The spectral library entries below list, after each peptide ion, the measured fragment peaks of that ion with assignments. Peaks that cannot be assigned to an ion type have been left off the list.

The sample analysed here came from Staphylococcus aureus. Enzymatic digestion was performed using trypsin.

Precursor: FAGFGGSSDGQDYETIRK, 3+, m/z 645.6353
(136.08, 124) <immonium Y>
(147.11, 88) <y(1)>
(177.10, 315) <GF-CO internal>
(191.12, 999) <a(2)>
(205.10, 144) <GF internal>
(219.11, 755) <b(2)>
(262.12, 193) <GFG internal>
(276.13, 560) <b(3)>
(303.21, 216) <y(2)>
(416.29, 93) <y(3)>
(517.34, 259) <y(4)>
(526.77, 65) <y(8)++>
(555.28, 195) <y(9)++>
(612.79, 75) <y(10)++>
(656.32, 80) <y(11)++>
(699.83, 151) <y(12)++>
(728.34, 286) <y(13)++>
(747.84, 236) <y(14)-H2O++>
(756.85, 768) <y(14)++>
(809.45, 374) <y(6)>
(830.39, 220) <y(15)++>
(849.89, 82) <y(16)-H2O++>
(850.39, 143) <y(16)-NH3++>
(858.90, 606) <y(16)++>
(894.42, 155) <y(17)++>
(924.48, 347) <y(7)>
(1052.55, 122) <y(8)>
(1109.56, 310) <y(9)>
(1224.59, 179) <y(10)>
(1311.61, 108) <y(11)>
(1398.64, 74) <y(12)>
Estimated confidence: 99%

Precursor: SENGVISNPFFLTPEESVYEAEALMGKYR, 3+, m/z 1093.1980
(245.13, 132) <PF internal>
(271.14, 191) <NGV internal>
(338.18, 76) <y(2)>
(356.14, 87) <PEE internal>
(370.14, 62) <b(4)-H2O>
(388.15, 235) <b(4)>
(392.20, 238) <PFF internal>
(459.22, 245) <a(5)>
(469.20, 170) <b(5)-H2O>
(470.19, 166) <b(5)-NH3>
(487.22, 229) <b(5)>
(505.28, 129) <PFFL internal>
(523.30, 165) <y(4)>
(582.29, 61) <b(6)-H2O>
(583.28, 66) <b(6)-NH3>
(600.30, 71) <b(6)>
(606.33, 193) <PFFLT internal>
(654.34, 130) <y(5)>
(706.36, 75) <y(12)-H2O++>
(784.35, 66) <b(8)-NH3>
(838.46, 151) <y(7)>
(936.44, 333) <y(16)++>
(967.50, 110) <y(8)>
(986.97, 216) <y(17)++>
(1038.54, 182) <y(9)>
(1043.52, 86) <y(18)++>
(1117.05, 98) <y(19)++>
(1117.55, 150) <y(19)++ 13C>
(1167.58, 144) <y(10)>
(1230.61, 88) <y(21)-NH3++>
(1330.65, 346) <y(11)>
(1339.66, 100) <y(23)++>
(1340.15, 263) <y(23)++ 13C>
(1396.20, 89) <y(24)++>
(1396.69, 236) <y(24)++ 13C>
(1429.73, 63) <y(12)>
(1516.75, 129) <y(13)>
(1645.79, 69) <y(14)>
(1646.79, 78) <y(14) 13C>
(1871.89, 999) <y(16)>
(1972.95, 303) <y(17)>
(2086.03, 124) <y(18)>
Estimated confidence: 99%

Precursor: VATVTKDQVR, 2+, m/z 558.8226
(143.12, 319) <a(2)>
(171.11, 419) <b(2)>
(173.09, 66) <AT internal>
(173.13, 248) <TV-CO internal>
(175.12, 128) <y(1)>
(183.11, 31) <TV-H2O internal>
(201.12, 117) <TV internal>
(228.13, 30) <QV internal>
(230.15, 63) <TK internal>
(244.16, 23) <a(3)>
(254.15, 314) <b(3)-H2O>
(272.16, 318) <b(3)>
(274.19, 30) <y(2)>
(302.17, 35) <TVT internal>
(323.19, 42) <y(5)++>
(343.23, 37) <a(4)>
(353.22, 119) <b(4)-H2O>
(371.23, 29) <b(4)>
(373.21, 20) <ATVT internal>
(373.71, 193) <y(6)++>
(402.25, 177) <y(3)>
(414.24, 19) <y(7)-H2O++>
(423.25, 188) <y(7)++>
(454.27, 25) <b(5)-H2O>
(464.77, 153) <y(8)-H2O++>
(472.28, 20) <b(5)>
(473.77, 570) <y(8)++>
(500.29, 149) <y(9)-H2O++>
(509.29, 498) <y(9)++>
(517.27, 299) <y(4)>
(549.82, 262) <precursor-H2O++>
(645.37, 277) <y(5)>
(746.42, 999) <y(6)>
(845.48, 314) <y(7)>
(929.51, 18) <y(8)-NH3>
(946.53, 310) <y(8)>
(1017.56, 75) <y(9)>
Estimated confidence: 99%